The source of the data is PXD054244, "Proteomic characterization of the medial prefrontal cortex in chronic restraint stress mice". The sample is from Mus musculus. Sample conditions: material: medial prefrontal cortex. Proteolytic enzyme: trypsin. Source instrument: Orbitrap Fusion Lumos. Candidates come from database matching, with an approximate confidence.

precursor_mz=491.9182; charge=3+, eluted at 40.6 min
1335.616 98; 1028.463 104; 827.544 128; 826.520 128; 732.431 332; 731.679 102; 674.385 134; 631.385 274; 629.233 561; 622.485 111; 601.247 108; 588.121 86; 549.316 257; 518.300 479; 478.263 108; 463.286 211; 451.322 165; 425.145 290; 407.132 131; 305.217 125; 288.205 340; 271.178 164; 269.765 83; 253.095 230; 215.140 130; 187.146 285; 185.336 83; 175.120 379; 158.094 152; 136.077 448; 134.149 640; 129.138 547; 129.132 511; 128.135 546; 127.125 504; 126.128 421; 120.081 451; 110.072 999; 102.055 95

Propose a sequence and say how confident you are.
HDGDFGITLTELR
Match probability: 99%

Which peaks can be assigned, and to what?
{"y1": 175.120, "y2": 288.205, "y4": 518.300, "y5": 631.385, "y6": 732.431, "b2": 253.095, "b4": 425.145, "b6": 629.233, "y1-NH3": 158.094, "y2-NH3": 271.178, "b4-H2O": 407.132, "int. IT-CO": 187.146, "int. IT": 215.140, "immonium E": 102.055, "immonium H": 110.072, "immonium F": 120.081}